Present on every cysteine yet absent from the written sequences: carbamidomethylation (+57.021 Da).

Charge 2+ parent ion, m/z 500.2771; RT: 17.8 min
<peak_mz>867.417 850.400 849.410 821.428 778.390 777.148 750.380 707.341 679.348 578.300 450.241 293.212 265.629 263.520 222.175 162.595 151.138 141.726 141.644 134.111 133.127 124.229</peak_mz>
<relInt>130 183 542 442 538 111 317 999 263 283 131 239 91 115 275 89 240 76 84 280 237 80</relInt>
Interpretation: R[+6.0201]GTEQEAAK[+4.0251] (prob. 0.99)
Modifications: a heavy SILAC label on R1 and a SILAC label on K9
Formula: C33[13C]6H64[2H]4N14O16
Theoretical neutral mass: 998.5390 Da
Error: +0.6 ppm
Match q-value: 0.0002
Order not fixed by the main ion series: R1-T3
Assigned peaks: y1-H2O at 133.13 | y1-NH3 at 134.11 | y1 at 151.14 | y2 at 222.18 | y3 at 293.21 | b4 at 450.24 | b5 at 578.30 | y6 at 679.35 | b6 at 707.34 | b8 at 849.41

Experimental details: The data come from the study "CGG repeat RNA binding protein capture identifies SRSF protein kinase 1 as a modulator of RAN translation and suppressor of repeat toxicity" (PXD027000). The specimen is from Homo sapiens. Recorded for this sample: strain: HEK293T; material: cells; extract: FLAG pull-down of PP7-tagged RNA. The digestion used trypsin. For these measurements the instrument was Orbitrap Fusion and fragmentation was done by HCD.